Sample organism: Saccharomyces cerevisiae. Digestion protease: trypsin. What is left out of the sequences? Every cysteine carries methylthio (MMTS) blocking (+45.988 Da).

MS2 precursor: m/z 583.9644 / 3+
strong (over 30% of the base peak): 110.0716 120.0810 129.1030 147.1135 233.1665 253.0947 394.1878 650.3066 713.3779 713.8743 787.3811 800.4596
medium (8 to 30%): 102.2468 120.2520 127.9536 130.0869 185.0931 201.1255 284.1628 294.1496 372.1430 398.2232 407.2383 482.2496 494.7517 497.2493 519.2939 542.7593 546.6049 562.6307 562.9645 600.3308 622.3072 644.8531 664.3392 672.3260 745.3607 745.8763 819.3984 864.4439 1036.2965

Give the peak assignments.
147.1135 y1 +K, 294.1496 y2 +M[Oxidation], 407.2383 y3 +L, 664.3392 y5 +EQ, 864.4439 y7 +TV, 745.3607 y12++, 497.2493 y12+++, 398.2232 b3 +IFH, 650.3066 b5 +DH, 394.1878 b6++ +H, 672.3260 b11++, 129.1030 y1-H2O, 130.0869 y1-NH3, 800.4596 y7-CH4SO, 233.1665 a2, 562.6307 parent-CH4SO+++, 201.1255 VT internal, 253.0947 HD internal, 110.0716 immonium H, 120.0810 immonium F, 562.9645 parent-CH4SO+++ isotope

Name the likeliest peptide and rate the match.
IFHDHHVTVEQLM[Oxidation]K, probability 99%